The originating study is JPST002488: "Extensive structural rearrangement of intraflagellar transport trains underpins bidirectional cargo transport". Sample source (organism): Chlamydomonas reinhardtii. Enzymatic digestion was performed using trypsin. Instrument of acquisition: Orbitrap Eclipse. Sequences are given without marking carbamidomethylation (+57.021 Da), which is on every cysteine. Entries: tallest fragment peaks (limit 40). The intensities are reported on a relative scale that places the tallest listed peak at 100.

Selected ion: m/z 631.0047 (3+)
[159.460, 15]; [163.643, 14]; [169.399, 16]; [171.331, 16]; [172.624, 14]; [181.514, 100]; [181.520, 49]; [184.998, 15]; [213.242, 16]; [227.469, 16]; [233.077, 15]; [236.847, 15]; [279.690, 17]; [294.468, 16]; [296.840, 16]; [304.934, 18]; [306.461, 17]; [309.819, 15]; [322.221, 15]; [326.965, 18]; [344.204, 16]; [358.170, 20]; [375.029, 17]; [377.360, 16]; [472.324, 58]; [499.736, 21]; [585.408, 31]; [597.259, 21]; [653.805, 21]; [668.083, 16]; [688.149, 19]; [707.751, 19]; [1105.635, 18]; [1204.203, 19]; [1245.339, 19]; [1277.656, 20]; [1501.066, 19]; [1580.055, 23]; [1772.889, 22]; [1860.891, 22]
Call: FPGLKDM(ox)SEGDLIALIR
Conf.: tentative, 60%
Next best: none found
Observed mass: 1889.992 Da
Peaks accounted for: 472.324 -> y4 | 585.408 -> y5 | 597.259 -> b11++ | 653.805 -> b12++